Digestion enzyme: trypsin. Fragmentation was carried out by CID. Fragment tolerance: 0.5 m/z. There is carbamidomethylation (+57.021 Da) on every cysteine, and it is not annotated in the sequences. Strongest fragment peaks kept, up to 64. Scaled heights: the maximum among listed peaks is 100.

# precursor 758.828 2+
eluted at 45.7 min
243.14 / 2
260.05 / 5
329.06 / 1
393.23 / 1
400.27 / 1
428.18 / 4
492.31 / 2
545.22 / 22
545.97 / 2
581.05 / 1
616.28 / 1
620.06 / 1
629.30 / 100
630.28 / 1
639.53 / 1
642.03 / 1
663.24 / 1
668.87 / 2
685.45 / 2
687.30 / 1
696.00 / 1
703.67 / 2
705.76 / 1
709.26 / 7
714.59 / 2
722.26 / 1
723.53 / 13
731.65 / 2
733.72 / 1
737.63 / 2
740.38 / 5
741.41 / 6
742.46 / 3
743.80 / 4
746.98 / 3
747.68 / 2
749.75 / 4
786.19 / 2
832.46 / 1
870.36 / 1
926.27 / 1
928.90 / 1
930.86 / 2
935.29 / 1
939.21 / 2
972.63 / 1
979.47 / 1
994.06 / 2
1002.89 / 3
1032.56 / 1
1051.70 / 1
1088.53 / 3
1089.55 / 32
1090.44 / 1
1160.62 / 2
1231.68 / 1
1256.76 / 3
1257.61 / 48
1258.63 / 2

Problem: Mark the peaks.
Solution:
m/z 629.30: y11++
m/z 1257.61: y11+
m/z 1089.55: y9+
m/z 545.22: y4+
m/z 709.26: y12++
m/z 260.05: b2+
m/z 749.75: parent-H2O++
m/z 428.18: b4+
m/z 1258.63: y11+ isotope
m/z 1090.44: y9+ isotope

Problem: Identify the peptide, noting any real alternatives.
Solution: VCPAPCESACVMK[Label:13C(6)15N(2)] - very high, 99%

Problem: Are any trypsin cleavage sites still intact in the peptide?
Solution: No, none.

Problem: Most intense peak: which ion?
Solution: The ion y11++ accounts for m/z 629.30: the last 11 residues (PAPCESACVMK), charge 2+.

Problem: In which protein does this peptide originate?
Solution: Glutamate synthase, small subunit (gltD, A0A0H3K6D0), residues 105 to 117.

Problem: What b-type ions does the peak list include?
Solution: b2 and b4.